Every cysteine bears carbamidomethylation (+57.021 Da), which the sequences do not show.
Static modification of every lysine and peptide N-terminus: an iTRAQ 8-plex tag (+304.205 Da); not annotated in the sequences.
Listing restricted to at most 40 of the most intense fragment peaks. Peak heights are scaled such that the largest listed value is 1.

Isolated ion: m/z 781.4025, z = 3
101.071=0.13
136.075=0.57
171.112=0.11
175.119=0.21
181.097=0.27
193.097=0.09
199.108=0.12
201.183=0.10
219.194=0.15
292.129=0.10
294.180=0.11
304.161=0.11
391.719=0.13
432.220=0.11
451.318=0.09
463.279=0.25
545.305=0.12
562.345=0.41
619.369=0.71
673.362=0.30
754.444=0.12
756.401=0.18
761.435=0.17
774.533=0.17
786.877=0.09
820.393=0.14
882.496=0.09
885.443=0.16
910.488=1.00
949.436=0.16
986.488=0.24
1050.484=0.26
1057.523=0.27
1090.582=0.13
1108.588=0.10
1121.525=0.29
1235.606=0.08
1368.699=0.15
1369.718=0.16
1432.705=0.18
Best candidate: SAVGYQPTLATEM[Oxidation]GALQER (confidence 99%)
Mods: oxidation on M13; Mass error: -1.4 ppm; Share of listed intensity explained: 82%; Bonds covered: 14 of 18; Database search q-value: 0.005; From protein: ATP synthase subunit beta, chloroplastic (atpB, A0T0D2); Organism: Phaeodactylum tricornutum; Termini: one end was not made by the enzyme; Residues the ladder does not order: S1-A2, Y5-Q6, P7-T8, G14-A15
Assigned peaks:
ion	m/z
immonium Q	101.071
immonium Y	136.075
internal AV	171.112
y1	175.119
internal PT-H2O	181.097
internal PT	199.108
internal YQ	292.129
y2	304.161
y3	432.220
b2	463.279
y4	545.305
b3	562.345
b4	619.369
y6	673.362
y7-CH4SO	756.401
y7	820.393
a6	882.496
y8-CH4SO	885.443
b6	910.488
y8	949.436
y9-CH4SO	986.488
y9	1050.484
y10-CH4SO	1057.523
b8-H2O	1090.582
b8	1108.588
y10	1121.525
y13-CH4SO	1368.699
y13	1432.705

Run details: The specimen is from Phaeodactylum tricornutum. Conditions of this sample: material: cells. enzyme=trypsin. Spectra were acquired on LTQ Orbitrap Velos.